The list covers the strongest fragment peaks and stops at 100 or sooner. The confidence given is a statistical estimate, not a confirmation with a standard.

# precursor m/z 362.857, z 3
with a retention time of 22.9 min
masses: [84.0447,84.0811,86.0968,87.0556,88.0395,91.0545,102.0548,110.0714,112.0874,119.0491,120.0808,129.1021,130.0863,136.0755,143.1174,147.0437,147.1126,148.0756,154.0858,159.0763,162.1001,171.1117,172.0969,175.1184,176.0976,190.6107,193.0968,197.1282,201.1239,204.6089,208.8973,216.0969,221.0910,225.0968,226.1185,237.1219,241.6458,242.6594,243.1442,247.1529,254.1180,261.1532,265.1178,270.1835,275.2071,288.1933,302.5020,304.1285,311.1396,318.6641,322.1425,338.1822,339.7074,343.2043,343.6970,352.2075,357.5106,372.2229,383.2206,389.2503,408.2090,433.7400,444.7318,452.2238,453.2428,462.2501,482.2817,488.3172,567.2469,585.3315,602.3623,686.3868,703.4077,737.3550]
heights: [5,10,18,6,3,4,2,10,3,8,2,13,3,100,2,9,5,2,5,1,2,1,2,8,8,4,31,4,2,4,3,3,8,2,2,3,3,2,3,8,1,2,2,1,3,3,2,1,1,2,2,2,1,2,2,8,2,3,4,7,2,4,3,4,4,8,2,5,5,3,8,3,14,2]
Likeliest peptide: YGYTNVNKK
Confidence: 99%
Modifications: none; Chemical formula: C49H75N13O15; Matched intensity: 60%; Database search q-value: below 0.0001; Protein: Ykud domain-containing protein (RAM_02320, A0A9R0NQX6); Organism: Amycolatopsis mediterranei; Order taken from the database: none
Matched peaks: imm. K-NH3 = 84.0811; imm. N = 87.0556; y1-H2O = 129.1021; y1-NH3 = 130.0863; imm. Y = 136.0755; y1 = 147.1126; a2 = 193.0968; internal-TN = 216.0969; b2 = 221.0910; internal-YT-CO = 237.1219; internal-NK = 243.1442; internal-YT = 265.1178; y2 = 275.2071; y6-H2O++ = 343.2043; y6-NH3++ = 343.6970; y6++ = 352.2075; y3-NH3 = 372.2229; y3 = 389.2503; y7++ = 433.7400; y8-H2O++ = 453.2428; y8++ = 462.2501; y4 = 488.3172; y5-NH3 = 585.3315; y5 = 602.3623; y6-NH3 = 686.3868; y6 = 703.4077

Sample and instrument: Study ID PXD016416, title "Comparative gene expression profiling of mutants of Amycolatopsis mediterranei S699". Organism of origin: Amycolatopsis mediterranei S699. Sample details: material: cells. Peptides were produced with trypsin as the protease. MS instrument: Q Exactive.